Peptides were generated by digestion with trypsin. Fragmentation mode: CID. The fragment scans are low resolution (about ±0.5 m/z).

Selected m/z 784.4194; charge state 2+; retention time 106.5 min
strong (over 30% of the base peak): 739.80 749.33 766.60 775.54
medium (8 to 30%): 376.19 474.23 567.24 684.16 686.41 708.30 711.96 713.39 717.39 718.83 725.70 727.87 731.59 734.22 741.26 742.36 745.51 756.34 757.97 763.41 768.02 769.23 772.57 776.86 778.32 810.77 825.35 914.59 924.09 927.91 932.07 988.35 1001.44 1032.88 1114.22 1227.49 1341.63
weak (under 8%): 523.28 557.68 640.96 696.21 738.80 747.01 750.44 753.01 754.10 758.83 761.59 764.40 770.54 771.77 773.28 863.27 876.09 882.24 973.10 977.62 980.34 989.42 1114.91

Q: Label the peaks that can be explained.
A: 567.24 y5; 696.21 y6; 882.24 y7; 474.23 b2; 686.41 b4; 1001.44 b6; 1227.49 b8; 1341.63 b9; 739.80 b10++; 977.62 y8-H2O; 775.54 precursor-H2O++

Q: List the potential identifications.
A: [+229.1629]-EDVIWELLNHA
Conf.: 99%

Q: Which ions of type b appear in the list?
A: b2, b4, b6, b8, b9 and b10.

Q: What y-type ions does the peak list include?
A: y5, y6 and y7.

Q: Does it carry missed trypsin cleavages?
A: None.

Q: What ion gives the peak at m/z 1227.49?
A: m/z: 1227.49 | Ion: b8 | Description: the first 8 residues (EDVIWELL), charge 1+